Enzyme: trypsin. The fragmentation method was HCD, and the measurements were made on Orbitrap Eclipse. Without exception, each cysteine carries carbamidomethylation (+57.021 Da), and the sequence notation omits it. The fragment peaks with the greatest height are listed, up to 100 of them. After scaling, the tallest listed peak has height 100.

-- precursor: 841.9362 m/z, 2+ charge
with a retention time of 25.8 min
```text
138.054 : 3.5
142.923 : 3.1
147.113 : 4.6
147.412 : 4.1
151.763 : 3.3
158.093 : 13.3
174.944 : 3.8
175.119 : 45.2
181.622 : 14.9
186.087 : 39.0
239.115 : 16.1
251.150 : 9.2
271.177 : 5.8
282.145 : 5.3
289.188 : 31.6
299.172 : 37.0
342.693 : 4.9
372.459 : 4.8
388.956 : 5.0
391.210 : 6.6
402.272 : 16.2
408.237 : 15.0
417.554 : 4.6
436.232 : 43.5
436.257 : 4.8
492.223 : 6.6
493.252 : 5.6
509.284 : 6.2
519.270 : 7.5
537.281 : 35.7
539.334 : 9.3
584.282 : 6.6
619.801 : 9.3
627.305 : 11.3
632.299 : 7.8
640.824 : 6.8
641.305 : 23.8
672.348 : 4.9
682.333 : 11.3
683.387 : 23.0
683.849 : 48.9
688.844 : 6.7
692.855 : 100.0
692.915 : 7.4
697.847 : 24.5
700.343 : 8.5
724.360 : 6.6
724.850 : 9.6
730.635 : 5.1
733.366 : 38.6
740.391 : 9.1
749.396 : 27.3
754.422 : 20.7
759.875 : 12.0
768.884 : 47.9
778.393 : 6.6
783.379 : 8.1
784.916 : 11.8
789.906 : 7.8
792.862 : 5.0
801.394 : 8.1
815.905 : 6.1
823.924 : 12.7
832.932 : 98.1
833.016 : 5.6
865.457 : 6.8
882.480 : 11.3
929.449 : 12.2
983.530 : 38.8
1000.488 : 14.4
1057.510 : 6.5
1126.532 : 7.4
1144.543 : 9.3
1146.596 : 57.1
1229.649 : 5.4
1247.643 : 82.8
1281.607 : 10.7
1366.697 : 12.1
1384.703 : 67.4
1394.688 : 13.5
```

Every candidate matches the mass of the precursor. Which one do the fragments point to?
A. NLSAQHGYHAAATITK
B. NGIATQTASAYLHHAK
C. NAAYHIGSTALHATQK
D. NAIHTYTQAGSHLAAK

D, sequence NAIHTYTQAGSHLAAK. The number of matched b and y ions is 3 for A, 4 for B, 5 for C and 30 for D.

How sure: 99%
Fragment matches: 692.855 = y13^2, 832.932 = parent-H2O^2, 1247.643 = y12, 1384.703 = y13, 1146.596 = y11, 683.849 = y13-H2O^2, 768.884 = b15^2, 436.232 = b4, 186.087 = b2, 983.530 = y10, 733.366 = b14^2, 299.172 = b3, 537.281 = b5, 289.188 = y3, 749.396 = y14^2, 697.847 = b13^2, 641.305 = b12^2, 683.387 = y7, 754.422 = y8, 402.272 = y4, 239.115 = int HT, 408.237 = a4, 1000.488 = b9, 1394.688 = b13, 158.093 = a2, 929.449 = b8, 1366.697 = y13-H2O, 759.875 = b15-H2O^2, 784.916 = y15^2, 882.480 = y9, 682.333 = b6-H2O, 1281.607 = b12, 724.850 = b14-NH3^2, 1144.543 = b11, 539.334 = y5, 251.150 = int IH, 740.391 = y14-H2O^2, 700.343 = b6, 783.379 = b7-H2O, 801.394 = b7, 632.299 = b12-H2O^2, 519.270 = b5-H2O, 1126.532 = b11-H2O, 865.457 = y9-NH3, 688.844 = b13-H2O^2, 724.360 = b14-H2O^2, 1057.510 = b10, 509.284 = a5, 271.177 = a3, 282.145 = b3-NH3, 672.348 = a6, 147.113 = y1